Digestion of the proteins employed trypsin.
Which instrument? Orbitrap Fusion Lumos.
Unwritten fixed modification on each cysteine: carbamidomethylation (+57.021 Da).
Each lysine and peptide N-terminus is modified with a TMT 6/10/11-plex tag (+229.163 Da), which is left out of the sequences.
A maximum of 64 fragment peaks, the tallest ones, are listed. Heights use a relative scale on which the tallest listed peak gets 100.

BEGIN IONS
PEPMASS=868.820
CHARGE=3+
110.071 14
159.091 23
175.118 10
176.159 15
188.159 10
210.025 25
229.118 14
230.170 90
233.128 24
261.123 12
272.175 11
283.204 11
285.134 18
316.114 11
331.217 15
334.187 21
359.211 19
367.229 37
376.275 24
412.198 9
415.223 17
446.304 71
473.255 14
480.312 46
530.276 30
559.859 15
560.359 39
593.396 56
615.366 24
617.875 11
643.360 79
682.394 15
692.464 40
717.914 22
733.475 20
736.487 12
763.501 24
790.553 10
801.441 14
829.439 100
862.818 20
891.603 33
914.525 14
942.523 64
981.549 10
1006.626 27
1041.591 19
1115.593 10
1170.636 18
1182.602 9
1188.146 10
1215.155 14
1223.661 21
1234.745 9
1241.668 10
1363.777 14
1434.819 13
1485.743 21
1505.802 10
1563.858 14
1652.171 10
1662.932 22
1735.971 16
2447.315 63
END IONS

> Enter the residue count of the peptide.
17 residues.

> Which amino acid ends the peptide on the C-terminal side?
K, lysine.

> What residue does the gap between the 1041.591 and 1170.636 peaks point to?
Observed 129.045, residue mass 129.043, matched to glutamate (E).

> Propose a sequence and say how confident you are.
* ENGLWIVEAEDIDTGKK | 99%

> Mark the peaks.
b5	829.44
whole tag	230.17
b4	643.36
y4++	446.30
b6	942.52
y6++	560.36
y4	891.60
b3	530.28
y5	1006.63
a4	615.37
y1	376.28
Imm-W	159.09
y9++	717.91
y11	1662.93
b11	1485.74
b9-H2O	1223.66
parent-H2O+++	862.82
b1	359.21
b7	1041.59
b8	1170.64
a1	331.22
y8++	682.39
int. VE	229.12
y8	1363.78
a5	801.44
y10	1563.86
b2	473.26
a6	914.53
y9	1434.82
int. AED	316.11
y7++	617.88
y3	790.55
b9	1241.67
y13++	981.55
y7	1234.75

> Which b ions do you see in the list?
b1, b2, b3, b4, b5, b6, b7, b8, b9 and b11.